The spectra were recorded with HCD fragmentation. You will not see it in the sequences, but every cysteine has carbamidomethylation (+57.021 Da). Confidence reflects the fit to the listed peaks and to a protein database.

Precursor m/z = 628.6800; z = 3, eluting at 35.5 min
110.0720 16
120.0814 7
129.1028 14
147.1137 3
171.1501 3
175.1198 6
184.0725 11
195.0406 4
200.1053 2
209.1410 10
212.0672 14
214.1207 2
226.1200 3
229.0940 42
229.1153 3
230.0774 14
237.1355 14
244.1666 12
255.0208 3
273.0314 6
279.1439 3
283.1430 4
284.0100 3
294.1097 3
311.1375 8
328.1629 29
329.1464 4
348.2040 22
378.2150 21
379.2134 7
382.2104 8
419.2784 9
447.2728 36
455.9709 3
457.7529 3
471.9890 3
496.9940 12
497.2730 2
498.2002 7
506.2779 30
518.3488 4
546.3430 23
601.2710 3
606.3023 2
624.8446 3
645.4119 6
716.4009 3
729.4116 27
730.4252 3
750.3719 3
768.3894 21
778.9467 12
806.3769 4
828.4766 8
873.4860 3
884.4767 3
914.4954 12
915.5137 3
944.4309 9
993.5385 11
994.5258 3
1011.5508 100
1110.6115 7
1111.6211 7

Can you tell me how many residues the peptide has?
It contains 17 residues.

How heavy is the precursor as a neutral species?
Subtract 1.00728 from the m/z and multiply the result by 3: 1883.018 Da.

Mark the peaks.
* 110.0720 = H immonium
* 129.1028 = y1-H2O
* 147.1137 = y1
* 209.1410 = internal HV-CO
* 212.0672 = b2-NH3
* 214.1207 = internal NV
* 229.0940 = b2
* 237.1355 = internal HV
* 244.1666 = y2
* 311.1375 = b3-NH3
* 328.1629 = b3
* 348.2040 = internal PIH
* 447.2728 = internal VPIH
* 457.7529 = y8²⁺
* 497.2730 = y9-H2O²⁺
* 506.2779 = y9²⁺
* 716.4009 = y6
* 729.4116 = y13²⁺
* 778.9467 = y14²⁺
* 828.4766 = y15²⁺
* 914.4954 = y8
* 993.5385 = y9-H2O
* 994.5258 = y9-NH3
* 1011.5508 = y9
* 1110.6115 = y10
* 1111.6211 = y10 13C

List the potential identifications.
NNVVPIHVPPTTENKPK
Confidence in the match: 0.90

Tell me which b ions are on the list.
b2 and b3.

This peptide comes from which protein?
Ras-related protein Rab-11A (RAB11A, P62491), residues 193 to 209.